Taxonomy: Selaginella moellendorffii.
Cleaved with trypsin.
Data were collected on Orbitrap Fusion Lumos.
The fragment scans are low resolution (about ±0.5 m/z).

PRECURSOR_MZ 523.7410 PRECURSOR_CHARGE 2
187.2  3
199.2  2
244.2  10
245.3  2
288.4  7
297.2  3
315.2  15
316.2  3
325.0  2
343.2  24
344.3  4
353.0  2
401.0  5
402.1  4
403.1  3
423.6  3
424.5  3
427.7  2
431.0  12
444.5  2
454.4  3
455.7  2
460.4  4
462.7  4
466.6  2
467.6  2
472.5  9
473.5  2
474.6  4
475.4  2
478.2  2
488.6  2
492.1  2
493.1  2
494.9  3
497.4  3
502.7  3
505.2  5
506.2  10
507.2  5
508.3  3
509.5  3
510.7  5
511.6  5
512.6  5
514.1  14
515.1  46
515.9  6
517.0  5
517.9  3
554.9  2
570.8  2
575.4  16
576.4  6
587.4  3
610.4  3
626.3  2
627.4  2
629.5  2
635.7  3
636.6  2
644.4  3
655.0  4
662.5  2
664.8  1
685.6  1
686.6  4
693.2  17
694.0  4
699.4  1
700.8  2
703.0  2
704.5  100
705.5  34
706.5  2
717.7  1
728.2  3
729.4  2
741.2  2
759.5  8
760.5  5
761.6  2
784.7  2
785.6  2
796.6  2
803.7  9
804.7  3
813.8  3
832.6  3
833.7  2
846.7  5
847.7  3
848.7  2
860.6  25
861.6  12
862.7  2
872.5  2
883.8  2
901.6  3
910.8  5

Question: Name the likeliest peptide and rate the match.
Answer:
- DAGVEDGDLR: 0.99

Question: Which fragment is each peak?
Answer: 704.5 = y6, 515.1 = prec-H2O^2, 705.5 = y6 isotope, 860.6 = y8, 343.2 = b4, 575.4 = y5, 315.2 = a4, 431.0 = y8^2, 861.6 = y8 isotope, 244.2 = b3, 472.5 = b5, 803.7 = y7, 759.5 = b8, 288.4 = y2, 576.4 = y5 isotope, 760.5 = b8 isotope, 460.4 = y4, 187.2 = b2, 644.4 = b7, 587.4 = b6, 454.4 = b5-H2O, 804.7 = y7 isotope, 473.5 = b5 isotope